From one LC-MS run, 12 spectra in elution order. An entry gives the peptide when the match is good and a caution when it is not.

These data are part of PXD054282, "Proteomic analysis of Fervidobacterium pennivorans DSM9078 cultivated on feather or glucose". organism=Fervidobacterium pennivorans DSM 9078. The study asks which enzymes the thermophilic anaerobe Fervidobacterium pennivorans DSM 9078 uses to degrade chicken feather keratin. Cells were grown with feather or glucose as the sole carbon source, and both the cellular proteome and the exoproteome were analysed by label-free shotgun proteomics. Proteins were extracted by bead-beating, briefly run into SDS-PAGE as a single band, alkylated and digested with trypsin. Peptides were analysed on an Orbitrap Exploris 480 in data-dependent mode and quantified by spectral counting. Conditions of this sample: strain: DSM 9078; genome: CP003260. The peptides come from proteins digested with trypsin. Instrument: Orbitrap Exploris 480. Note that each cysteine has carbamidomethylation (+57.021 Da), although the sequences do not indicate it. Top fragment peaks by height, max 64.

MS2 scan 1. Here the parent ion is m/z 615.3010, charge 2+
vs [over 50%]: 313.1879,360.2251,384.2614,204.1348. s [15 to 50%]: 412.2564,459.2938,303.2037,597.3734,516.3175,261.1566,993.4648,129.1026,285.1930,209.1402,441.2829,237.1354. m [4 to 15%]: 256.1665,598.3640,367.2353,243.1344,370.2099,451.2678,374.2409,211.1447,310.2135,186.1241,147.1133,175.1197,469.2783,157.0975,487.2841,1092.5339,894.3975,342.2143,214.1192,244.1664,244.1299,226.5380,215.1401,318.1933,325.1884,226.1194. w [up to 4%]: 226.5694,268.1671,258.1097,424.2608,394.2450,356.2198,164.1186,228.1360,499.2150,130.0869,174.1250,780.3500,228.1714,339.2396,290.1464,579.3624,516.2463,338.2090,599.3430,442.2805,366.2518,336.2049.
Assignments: 993.46 is y8 | 209.14 is a2 | 237.14 is b2 | 175.12 is y1 | 1092.53 is y9 | 894.40 is y7 | 318.19 is b3-H2O | 499.22 is y4-NH3 | 780.35 is y6 | 290.15 is y2 | 516.25 is y4 | 336.20 is b3
Candidate: HVVNTYPEDR [90%]
Share of listed intensity explained: 11% | Protein match: Ribosomal RNA small subunit methyltransferase H (rsmH, H9UF14) | Observed mass: 1228.587 Da | Residues whose order the peaks leave open: T5-Y6, P7-E8

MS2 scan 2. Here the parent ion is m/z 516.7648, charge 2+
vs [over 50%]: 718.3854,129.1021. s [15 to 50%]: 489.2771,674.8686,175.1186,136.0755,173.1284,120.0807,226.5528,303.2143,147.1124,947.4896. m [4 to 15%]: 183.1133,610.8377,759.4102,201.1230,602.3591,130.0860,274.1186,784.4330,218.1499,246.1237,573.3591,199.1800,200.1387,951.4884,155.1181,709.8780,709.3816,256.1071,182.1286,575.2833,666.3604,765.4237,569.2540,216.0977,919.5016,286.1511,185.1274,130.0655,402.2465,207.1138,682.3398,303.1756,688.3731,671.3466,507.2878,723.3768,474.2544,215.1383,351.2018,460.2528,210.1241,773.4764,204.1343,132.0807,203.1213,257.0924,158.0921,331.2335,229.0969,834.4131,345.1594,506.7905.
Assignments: 175.12 is y1 | 759.41 is y8 | 274.12 is b2 | 246.12 is a2 | 256.11 is b2-H2O | 575.28 is y6 | 688.37 is y7 | 671.35 is y7-NH3 | 158.09 is y1-NH3 | 345.16 is b3
Candidate: SWALTGANGR [75%]
Observed mass: 1031.515 Da

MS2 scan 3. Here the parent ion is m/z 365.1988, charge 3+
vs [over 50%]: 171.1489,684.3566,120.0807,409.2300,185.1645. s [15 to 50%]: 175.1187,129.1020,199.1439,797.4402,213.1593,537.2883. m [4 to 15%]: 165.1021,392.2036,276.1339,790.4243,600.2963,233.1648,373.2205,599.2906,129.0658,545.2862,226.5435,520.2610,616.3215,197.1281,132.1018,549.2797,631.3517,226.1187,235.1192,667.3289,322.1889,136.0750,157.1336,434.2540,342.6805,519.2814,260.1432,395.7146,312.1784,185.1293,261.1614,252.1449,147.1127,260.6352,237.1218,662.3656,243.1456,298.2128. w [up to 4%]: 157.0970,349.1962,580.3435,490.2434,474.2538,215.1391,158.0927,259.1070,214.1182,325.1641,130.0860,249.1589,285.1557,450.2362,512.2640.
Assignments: 120.08 is imm(F) | 175.12 is y1 | 790.42 is y7 | 549.28 is y4 | 434.25 is y3 | 395.71 is y7 2+ | 662.37 is y5 | 158.09 is y1-NH3
Candidate: FGVGAIDKMR [70%]
Observed mass: 1092.575 Da

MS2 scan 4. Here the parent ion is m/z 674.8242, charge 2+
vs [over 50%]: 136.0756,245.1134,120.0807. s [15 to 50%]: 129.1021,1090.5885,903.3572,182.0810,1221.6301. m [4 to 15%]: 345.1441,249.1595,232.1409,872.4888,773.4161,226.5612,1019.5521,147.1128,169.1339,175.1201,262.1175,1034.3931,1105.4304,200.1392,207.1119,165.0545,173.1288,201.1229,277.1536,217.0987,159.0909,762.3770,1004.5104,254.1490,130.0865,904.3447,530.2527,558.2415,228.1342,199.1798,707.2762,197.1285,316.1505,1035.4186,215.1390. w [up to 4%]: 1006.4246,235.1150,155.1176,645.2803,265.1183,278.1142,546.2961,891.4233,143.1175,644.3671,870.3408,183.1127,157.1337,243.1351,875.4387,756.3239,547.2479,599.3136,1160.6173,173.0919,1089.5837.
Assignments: 136.08 is imm(Y) | 182.08 is y1 | 345.14 is y2 | 200.14 is a2 | 762.38 is b6 | 1004.51 is b8 | 228.13 is b2 | 599.31 is b5
Candidate: INDKQYLEYY [75%]
Observed mass: 1347.634 Da

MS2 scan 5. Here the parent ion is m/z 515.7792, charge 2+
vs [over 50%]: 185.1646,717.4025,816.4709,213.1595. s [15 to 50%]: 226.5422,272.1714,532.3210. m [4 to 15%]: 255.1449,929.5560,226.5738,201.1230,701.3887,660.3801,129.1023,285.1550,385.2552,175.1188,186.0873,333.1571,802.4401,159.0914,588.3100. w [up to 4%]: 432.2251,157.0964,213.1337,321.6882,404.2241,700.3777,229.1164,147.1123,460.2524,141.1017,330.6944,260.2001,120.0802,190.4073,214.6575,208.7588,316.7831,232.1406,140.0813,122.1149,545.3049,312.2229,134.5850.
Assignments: 201.12 is a2 | 701.39 is y6 | 175.12 is y1 | 802.44 is y7 | 588.31 is y5 | 229.12 is b2 | 460.25 is y4 | 232.14 is y2
Candidate: DLTLQDLGR [85%]
Share of listed intensity explained: 7% | Protein match: Chaperonin GroEL (groEL, H9U9J6) | Observed mass: 1029.544 Da | Residues whose order the peaks leave open: D1-L2, D6-L7

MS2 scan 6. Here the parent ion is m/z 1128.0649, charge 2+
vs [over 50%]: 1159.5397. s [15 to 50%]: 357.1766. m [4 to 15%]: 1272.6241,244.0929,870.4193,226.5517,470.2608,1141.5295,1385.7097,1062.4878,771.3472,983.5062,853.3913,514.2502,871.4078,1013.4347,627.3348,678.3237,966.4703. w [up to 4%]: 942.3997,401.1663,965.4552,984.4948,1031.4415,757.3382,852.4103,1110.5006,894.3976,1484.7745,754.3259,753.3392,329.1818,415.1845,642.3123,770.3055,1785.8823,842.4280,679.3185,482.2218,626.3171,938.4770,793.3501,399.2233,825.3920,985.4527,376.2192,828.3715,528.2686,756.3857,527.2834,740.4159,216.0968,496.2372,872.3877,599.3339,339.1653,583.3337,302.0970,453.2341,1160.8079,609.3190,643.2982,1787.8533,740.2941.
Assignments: 1159.54 is y11 | 357.18 is b3 | 1272.62 is y12 | 244.09 is b2 | 870.42 is b8 | 470.26 is b4 | 1141.53 is y11-H2O | 1385.71 is y13 | 1062.49 is y10 | 771.35 is b7 | 983.51 is b9 | 853.39 is b8-NH3 | 678.32 is y6 | 966.47 is b9-NH3 | 401.17 is internal GDEV | 852.41 is b8-H2O | 894.40 is y8 | 1484.77 is y14 | 754.33 is b7-NH3 | 753.34 is b7-H2O | 329.18 is a3 | 415.18 is internal IGDE | 642.31 is b6 | 1785.88 is y17 | 842.43 is a8 | 482.22 is internal PPATD | 793.35 is y7 | 399.22 is internal LIGD | 527.28 is b5 | 216.10 is a2 | 339.17 is b3-H2O | 302.10 is internal GDE | 453.23 is b4-NH3
Candidate: NELIGDEVIIPPATDCQTAAK [99%]
Share of listed intensity explained: 77% | Protein match: Peroxiredoxin (Ferpe_1805, H9UEB5) | Observed mass: 2254.115 Da | Residues whose order the peaks leave open: N1-E2, P12-A13, C16-K21

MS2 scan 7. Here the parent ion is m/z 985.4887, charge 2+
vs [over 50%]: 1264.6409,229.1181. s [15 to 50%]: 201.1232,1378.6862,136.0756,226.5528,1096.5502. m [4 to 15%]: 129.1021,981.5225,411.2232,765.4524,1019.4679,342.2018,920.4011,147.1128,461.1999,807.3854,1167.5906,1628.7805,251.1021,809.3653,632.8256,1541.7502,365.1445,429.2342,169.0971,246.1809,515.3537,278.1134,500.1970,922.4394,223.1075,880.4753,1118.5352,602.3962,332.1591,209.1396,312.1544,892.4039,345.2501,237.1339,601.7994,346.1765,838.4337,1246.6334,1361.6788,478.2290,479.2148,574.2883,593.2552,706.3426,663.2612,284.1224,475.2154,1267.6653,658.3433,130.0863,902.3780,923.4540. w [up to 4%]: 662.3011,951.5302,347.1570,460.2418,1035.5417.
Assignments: 1264.64 is y12 | 229.12 is b2 | 201.12 is a2 | 1378.69 is y13 | 136.08 is imm(Y) | 1096.55 is y10 | 129.10 is y1-H2O | 981.52 is y9 | 411.22 is b4-H2O | 765.45 is y7 | 342.20 is b3 | 147.11 is y1 | 1167.59 is y11 | 1628.78 is y15 | 251.10 is internal SY | 632.83 is y12 2+ | 1541.75 is y14 | 365.14 is internal SYN | 429.23 is b4 | 169.10 is internal PA | 246.18 is y2 | 515.35 is y5 | 278.11 is internal YN | 500.20 is internal PADTD | 223.11 is internal SY-CO | 880.48 is y8 | 345.25 is y3 | 1246.63 is y12-H2O | 478.23 is internal ISYN | 574.29 is b5-H2O | 706.34 is b6 | 663.26 is internal PADTDY | 284.12 is internal PAD | 130.09 is y1-NH3
Candidate: VEISYNPADTDYSGLVVK [99%]
Share of listed intensity explained: 72% | Protein match: Amino acid/amide ABC transporter substrate-binding protein, HAAT family (Ferpe_0633, H9UB69) | Observed mass: 1968.963 Da | Residues whose order the peaks leave open: V1-E2, Y12-S13, G14-L15

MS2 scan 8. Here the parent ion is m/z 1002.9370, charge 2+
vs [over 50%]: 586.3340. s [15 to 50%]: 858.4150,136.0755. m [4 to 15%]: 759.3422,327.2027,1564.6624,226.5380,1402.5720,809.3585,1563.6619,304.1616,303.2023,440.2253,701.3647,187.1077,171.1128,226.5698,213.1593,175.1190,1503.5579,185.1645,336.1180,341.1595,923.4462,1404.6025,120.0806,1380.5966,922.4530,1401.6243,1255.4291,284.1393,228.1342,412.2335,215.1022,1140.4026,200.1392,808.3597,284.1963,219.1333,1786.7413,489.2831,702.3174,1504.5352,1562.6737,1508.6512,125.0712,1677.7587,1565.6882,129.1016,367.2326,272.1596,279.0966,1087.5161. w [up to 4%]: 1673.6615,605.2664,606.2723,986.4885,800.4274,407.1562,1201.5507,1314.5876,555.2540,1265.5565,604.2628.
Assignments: 136.08 is imm(Y) | 171.11 is b2 | 120.08 is imm(F) | 1380.60 is b12 | 284.20 is b3 | 219.13 is y2 | 1786.74 is b16 | 1508.65 is b14 | 367.23 is b4-H2O | 1265.56 is b11
Candidate: IGLTFDTCHGYDAGYDVT [80%]
Observed mass: 2003.859 Da

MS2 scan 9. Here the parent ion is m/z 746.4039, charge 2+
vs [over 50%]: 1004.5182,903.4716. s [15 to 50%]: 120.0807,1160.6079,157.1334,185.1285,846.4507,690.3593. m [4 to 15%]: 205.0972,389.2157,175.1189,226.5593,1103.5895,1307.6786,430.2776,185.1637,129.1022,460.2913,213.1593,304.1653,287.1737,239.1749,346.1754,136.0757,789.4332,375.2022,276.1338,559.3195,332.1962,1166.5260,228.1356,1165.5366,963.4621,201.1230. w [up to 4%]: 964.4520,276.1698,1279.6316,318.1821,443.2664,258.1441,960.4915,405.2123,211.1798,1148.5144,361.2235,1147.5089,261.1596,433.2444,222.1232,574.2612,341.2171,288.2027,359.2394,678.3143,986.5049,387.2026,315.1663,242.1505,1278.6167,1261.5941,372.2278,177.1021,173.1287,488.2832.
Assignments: 1004.52 is y10 | 903.47 is y9 | 120.08 is imm(F) | 1160.61 is y12 | 157.13 is a2 | 185.13 is b2 | 846.45 is y8 | 690.36 is y6 | 205.10 is internal FG | 389.22 is b4 | 175.12 is y1 | 1103.59 is y11 | 1307.68 is y13 | 430.28 is y4 | 460.29 is a5 | 304.17 is internal FGV | 789.43 is y7 | 559.32 is y5 | 332.20 is b3 | 201.12 is internal VT | 318.18 is internal IFG | 258.14 is internal GVT | 405.21 is internal FGVT | 361.22 is a4 | 261.16 is internal IF | 288.20 is y2 | 359.24 is y3 | 986.50 is y10-H2O | 315.17 is internal GVTG | 177.10 is internal FG-CO | 173.13 is internal VT-CO | 488.28 is b5
Candidate: AIFGVTGGVMEAALR [50%] / ALFGVTGGVMEAALR [50%]
Observed mass: 1490.793 Da

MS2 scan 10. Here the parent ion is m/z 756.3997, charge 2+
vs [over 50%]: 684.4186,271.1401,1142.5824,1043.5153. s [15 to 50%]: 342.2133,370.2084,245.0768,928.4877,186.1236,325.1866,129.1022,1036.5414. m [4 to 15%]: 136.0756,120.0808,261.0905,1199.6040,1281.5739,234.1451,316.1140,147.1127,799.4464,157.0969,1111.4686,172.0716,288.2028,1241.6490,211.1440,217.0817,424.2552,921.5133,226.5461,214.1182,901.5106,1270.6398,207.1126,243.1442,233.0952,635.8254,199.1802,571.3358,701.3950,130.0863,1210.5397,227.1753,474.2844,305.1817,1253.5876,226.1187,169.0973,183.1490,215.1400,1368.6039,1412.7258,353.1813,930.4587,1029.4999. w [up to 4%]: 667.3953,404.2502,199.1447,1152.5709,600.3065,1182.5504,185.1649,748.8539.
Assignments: 684.42 is y5 | 271.14 is b3 | 1142.58 is y9 | 1043.52 is y8 | 342.21 is a4 | 370.21 is b4 | 245.08 is internal DE | 928.49 is y7 | 186.12 is internal NV-CO | 129.10 is a2 | 799.45 is y6 | 157.10 is b2 | 172.07 is internal GN | 288.20 is y2 | 1241.65 is y10 | 211.14 is internal PL | 217.08 is internal DE-CO | 214.12 is internal NV | 243.14 is a3 | 474.28 is y3 | 183.15 is internal PL-CO | 1412.73 is y12 | 353.18 is b4-NH3 | 667.40 is y5-NH3 | 199.14 is internal VV
Candidate: VGNVVDEDPLWRL [99%]
Share of listed intensity explained: 65% | Protein match: Rad50/SbcC-type AAA domain-containing protein (Ferpe_1043, H9UCA7) | Observed mass: 1510.785 Da | Residues whose order the peaks leave open: P9-L10, R12-L13

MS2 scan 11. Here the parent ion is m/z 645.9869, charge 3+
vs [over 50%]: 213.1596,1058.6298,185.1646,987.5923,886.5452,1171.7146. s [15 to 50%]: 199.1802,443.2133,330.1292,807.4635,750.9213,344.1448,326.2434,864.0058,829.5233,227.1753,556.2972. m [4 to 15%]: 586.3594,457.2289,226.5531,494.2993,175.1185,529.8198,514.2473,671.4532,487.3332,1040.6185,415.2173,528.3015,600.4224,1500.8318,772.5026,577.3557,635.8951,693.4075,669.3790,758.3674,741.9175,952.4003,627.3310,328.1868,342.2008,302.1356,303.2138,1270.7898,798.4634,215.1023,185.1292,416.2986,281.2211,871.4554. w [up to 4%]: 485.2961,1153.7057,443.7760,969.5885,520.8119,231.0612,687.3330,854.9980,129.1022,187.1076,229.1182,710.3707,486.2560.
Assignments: 528.30 is y9 2+ | 758.37 is y6 | 952.40 is b10 | 871.46 is y7 | 687.33 is y5 | 129.10 is y1-H2O
Candidate: N(deam)GEHASNLGALIAYEFTK [25%] / NGEHASN(deam)LGALIAYEFTK [15%]
Observed mass: 1934.939 Da

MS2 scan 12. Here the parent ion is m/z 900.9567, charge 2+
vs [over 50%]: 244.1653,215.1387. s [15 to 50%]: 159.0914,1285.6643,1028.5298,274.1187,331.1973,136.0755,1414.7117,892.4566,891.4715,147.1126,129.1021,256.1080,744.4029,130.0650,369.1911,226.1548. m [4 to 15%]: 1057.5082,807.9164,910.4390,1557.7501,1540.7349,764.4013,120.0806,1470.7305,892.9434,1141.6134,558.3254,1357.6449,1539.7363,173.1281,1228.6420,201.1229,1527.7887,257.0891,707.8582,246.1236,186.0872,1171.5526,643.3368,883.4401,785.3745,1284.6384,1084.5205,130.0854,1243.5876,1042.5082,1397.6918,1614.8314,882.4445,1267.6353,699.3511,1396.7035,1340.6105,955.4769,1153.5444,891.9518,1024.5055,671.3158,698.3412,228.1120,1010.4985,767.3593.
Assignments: 244.17 is y2 | 159.09 is imm(W) | 1285.66 is y11 | 1028.53 is y8 | 274.12 is b2 | 331.20 is y3 | 1414.71 is y12 | 891.47 is y7 | 147.11 is y1 | 129.10 is y1-H2O | 256.11 is b2-H2O | 744.40 is y6 | 369.19 is b3-H2O | 226.15 is y2-H2O | 1057.51 is b9 | 807.92 is y14 2+ | 910.44 is b8 | 1557.75 is b13 | 1540.73 is b13-H2O iso1 | 764.40 is y13 2+ | 120.08 is imm(F) | 1141.61 is y9 | 558.33 is y5 | 1539.74 is b13-H2O | 173.13 is internal SI-CO | 1228.64 is y10 | 201.12 is internal SI | 1527.79 is y13 | 707.86 is y12 2+ | 246.12 is a2 | 643.34 is y11 2+ | 130.09 is y1-NH3 | 1243.59 is b10 | 1397.69 is y12-NH3 | 1614.83 is y14 | 882.44 is a8 | 699.35 is y12-NH3 2+ | 1396.70 is y12-H2O | 1340.61 is b11-NH3 | 891.95 is precursor-H2O 2+
Candidate: WSIEGSLHFWNLSPK [99%]
Share of listed intensity explained: 72% | Protein match: ABC-type dipeptide transport system, periplasmic component (Ferpe_1837, H9UEE5) | Observed mass: 1799.899 Da | Residues whose order the peaks leave open: N11-L12